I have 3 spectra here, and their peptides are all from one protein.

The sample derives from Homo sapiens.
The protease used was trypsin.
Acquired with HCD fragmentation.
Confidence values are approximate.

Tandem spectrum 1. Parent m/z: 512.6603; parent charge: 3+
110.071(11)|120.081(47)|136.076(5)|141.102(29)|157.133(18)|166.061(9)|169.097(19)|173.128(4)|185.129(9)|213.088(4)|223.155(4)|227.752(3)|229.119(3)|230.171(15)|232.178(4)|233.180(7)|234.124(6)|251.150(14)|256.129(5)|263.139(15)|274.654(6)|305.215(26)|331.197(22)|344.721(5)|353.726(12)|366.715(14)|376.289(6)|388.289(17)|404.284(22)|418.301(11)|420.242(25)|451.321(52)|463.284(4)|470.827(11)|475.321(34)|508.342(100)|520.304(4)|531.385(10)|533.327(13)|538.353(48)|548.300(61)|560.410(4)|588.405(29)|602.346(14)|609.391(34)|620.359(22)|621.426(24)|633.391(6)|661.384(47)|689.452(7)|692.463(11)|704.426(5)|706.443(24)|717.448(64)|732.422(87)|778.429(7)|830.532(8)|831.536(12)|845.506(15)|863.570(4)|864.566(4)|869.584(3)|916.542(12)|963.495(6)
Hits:
#1 [TMTpro]-VALELPASK[TMTpro], 0.99
What each peak is:
* 256.129 = internal PAS
* 305.215 = intact tag
* 344.721 = y4-H2O²⁺
* 353.726 = y4²⁺
* 376.289 = a1
* 404.284 = b1
* 451.321 = y1
* 475.321 = b2
* 538.353 = y2
* 560.410 = a3
* 588.405 = b3
* 609.391 = y3
* 689.452 = a4
* 706.443 = y4
* 717.448 = b4
* 830.532 = b5

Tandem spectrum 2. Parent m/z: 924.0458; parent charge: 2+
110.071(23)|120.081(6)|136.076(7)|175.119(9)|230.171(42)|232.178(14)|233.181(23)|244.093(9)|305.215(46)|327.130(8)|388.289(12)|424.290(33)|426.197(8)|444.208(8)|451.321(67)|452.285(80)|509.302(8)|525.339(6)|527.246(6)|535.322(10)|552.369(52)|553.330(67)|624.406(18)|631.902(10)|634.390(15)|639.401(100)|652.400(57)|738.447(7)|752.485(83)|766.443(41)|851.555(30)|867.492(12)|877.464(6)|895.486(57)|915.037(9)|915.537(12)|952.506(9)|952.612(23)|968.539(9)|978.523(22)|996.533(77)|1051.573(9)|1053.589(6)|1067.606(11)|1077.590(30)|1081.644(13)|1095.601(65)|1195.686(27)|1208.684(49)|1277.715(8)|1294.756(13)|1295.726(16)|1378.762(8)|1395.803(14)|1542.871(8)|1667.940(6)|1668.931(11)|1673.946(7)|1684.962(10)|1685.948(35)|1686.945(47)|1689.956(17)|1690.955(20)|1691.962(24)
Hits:
#1 [TMTpro]-FTVNETVLSTK[TMTpro], 0.99
What each peak is:
* 120.081 = immonium F
* 244.093 = internal NE
* 305.215 = intact tag
* 424.290 = a1
* 444.208 = internal TVNE
* 451.321 = y1
* 452.285 = b1
* 525.339 = a2
* 535.322 = b2-H2O
* 552.369 = y2
* 553.330 = b2
* 624.406 = a3
* 634.390 = b3-H2O
* 639.401 = y3
* 652.400 = b3
* 738.447 = a4
* 752.485 = y4
* 766.443 = b4
* 851.555 = y5
* 867.492 = a5
* 895.486 = b5
* 915.037 = precursor-H2O²⁺
* 915.537 = precursor-NH3²⁺
* 968.539 = a6
* 978.523 = b6-H2O
* 996.533 = b6
* 1067.606 = a7
* 1077.590 = b7-H2O
* 1081.644 = y7
* 1095.601 = b7
* 1195.686 = y8
* 1208.684 = b8
* 1277.715 = b9-H2O
* 1294.756 = y9
* 1295.726 = b9
* 1378.762 = b10-H2O
* 1395.803 = y10

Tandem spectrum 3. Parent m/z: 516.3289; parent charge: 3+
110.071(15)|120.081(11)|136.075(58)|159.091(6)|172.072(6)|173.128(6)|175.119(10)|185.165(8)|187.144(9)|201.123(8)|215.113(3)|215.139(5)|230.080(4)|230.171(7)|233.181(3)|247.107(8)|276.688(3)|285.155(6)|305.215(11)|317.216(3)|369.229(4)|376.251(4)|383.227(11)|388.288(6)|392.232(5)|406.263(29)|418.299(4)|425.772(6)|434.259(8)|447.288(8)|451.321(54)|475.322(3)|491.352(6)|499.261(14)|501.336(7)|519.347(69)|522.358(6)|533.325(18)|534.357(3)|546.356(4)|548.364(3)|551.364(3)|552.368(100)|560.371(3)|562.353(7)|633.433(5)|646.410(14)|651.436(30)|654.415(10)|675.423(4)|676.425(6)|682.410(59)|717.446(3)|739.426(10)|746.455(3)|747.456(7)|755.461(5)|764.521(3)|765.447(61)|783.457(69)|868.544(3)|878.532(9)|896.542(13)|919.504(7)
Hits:
#1 [TMTpro]-TLYTLVTK[TMTpro], 0.99
What each peak is:
* 136.075 = immonium Y
* 173.128 = internal VT-CO
* 187.144 = internal TL-CO
* 201.123 = internal VT
* 215.139 = internal TL
* 276.688 = y2²⁺
* 305.215 = intact tag
* 317.216 = y3-H2O²⁺
* 406.263 = b1
* 451.321 = y1
* 491.352 = a2
* 501.336 = b2-H2O
* 519.347 = b2
* 534.357 = y2-H2O
* 552.368 = y2
* 562.353 = y7-H2O²⁺
* 651.436 = y3
* 654.415 = a3
* 682.410 = b3
* 755.461 = a4
* 764.521 = y4
* 765.447 = b4-H2O
* 783.457 = b4
* 868.544 = a5
* 878.532 = b5-H2O
* 896.542 = b5

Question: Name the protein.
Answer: Nucleolar pre-ribosomal-associated protein 1 (URB1, O60287).